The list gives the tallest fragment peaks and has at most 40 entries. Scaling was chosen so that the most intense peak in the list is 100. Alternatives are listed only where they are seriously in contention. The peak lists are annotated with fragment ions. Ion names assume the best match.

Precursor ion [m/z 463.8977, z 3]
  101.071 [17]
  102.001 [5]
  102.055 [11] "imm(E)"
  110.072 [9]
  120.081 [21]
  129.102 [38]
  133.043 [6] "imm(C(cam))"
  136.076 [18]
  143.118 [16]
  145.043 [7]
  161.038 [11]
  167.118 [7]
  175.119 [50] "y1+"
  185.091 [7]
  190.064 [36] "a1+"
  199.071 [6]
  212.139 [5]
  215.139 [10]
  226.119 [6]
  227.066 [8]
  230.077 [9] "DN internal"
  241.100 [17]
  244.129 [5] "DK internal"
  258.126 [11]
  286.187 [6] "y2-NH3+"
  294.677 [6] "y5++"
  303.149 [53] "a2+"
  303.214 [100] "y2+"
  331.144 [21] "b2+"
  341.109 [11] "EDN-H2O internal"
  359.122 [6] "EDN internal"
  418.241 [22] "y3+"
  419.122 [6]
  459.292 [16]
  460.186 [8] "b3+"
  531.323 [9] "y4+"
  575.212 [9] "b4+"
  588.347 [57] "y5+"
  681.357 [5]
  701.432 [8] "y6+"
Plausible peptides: {"(+57.02)-C(+57.02)LEDNLGIDKR": "70%"}
Observed mass: 1388.671 Da

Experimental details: The sample is from Mus musculus. Recorded for this sample: strain: C57BL/6J; material: hippocampus; time: 7 days after status epilepticus induction. The proteins underwent trypsin digestion. Tandem mass spectra were obtained on Q Exactive.